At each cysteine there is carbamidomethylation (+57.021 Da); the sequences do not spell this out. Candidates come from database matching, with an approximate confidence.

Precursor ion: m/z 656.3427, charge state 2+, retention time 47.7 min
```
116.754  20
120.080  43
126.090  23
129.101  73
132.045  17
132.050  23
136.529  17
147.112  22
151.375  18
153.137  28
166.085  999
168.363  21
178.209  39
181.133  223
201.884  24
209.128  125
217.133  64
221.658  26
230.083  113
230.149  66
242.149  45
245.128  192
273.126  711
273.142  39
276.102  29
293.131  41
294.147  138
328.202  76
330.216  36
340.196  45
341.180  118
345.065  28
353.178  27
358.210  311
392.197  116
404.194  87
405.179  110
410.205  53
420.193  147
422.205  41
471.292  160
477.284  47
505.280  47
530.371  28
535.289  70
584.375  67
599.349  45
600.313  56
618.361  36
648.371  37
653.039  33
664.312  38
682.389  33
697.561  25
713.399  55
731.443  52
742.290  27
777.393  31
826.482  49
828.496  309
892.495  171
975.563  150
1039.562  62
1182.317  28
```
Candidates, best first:
1) [Acetyl]-VMFPFIIQM[Oxidation]K (85%)
Bond coverage: 7 of 9; Species: Flavobacterium johnsoniae; Precursor neutral mass: 1310.671 Da; Stretches of unproven order: V1-M2, P4-F5
Assigned peaks:
* 120.080 = Imm-F
* 129.101 = y1-H2O
* 147.112 = y1
* 230.149 = y2-CH4SO
* 245.128 = a2
* 273.126 = b2
* 294.147 = y2
* 358.210 = int. PFI
* 392.197 = a3
* 404.194 = y3-H2O
* 405.179 = y3-NH3
* 420.193 = b3
* 422.205 = y3
* 471.292 = y4-CH4SO
* 505.280 = int. FPFI
* 535.289 = y4
* 584.375 = y5-CH4SO
* 599.349 = int. PFIIQ
* 648.371 = y5
* 664.312 = b5
* 731.443 = y6-CH4SO
* 777.393 = b6
* 828.496 = y7-CH4SO
* 892.495 = y7
* 975.563 = y8-CH4SO
* 1039.562 = y8

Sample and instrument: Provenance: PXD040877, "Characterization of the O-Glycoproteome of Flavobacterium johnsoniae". Sample source (organism): Flavobacterium johnsoniae UW101. Recorded for this sample: strain: UW101; material: soluble fraction; extract: SDS-PAGE gel bands, trypsin digest. Digestion protease: trypsin. The instrument in this experiment was Orbitrap Fusion Lumos.